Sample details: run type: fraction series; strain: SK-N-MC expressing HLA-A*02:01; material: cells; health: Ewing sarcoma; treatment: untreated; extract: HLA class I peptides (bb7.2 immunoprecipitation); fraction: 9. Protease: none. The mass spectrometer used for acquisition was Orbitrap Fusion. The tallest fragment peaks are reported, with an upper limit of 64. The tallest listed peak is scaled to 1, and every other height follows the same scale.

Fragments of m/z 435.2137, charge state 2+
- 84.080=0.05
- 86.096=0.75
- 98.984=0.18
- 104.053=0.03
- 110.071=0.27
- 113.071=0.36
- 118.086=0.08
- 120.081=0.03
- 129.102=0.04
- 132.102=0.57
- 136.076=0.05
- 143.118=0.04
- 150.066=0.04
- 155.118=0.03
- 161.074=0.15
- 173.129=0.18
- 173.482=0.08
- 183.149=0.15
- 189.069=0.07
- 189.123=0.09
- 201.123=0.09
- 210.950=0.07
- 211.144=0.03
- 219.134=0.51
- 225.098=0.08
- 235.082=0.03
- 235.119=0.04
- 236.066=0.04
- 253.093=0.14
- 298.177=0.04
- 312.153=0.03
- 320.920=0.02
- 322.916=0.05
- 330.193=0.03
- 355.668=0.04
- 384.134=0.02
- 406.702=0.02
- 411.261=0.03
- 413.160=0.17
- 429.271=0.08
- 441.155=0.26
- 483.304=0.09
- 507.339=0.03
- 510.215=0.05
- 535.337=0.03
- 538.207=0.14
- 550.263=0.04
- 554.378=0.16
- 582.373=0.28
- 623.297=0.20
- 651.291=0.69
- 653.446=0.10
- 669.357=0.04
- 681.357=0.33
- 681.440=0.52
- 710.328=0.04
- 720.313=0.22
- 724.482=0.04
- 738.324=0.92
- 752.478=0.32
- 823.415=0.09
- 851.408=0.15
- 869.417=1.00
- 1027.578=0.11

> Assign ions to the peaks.
y1 132.102
y2 219.134
y4 429.271
y6 681.357
y7 2+ 406.702
b2 189.069
b4 441.155
b5 538.207
b6 651.291
b7 738.324
y2-H2O 201.123
y4-H2O 411.261
b7-H2O 720.313
a2 161.074
a4 413.160
a5 510.215
a6 623.297
a7 710.328
precursor 869.417
internal-PI-CO 183.149
internal-PI 211.144
internal-DH-CO 225.098
internal-HP 235.119
internal-DH 253.093
internal-PIS 298.177
internal-MDH 384.134
Imm-L/I 86.096
Imm-M 104.053
Imm-H 110.071

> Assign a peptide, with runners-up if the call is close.
#1 GMDHPISL (0.99)

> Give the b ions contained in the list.
b2, b4, b5, b6 and b7.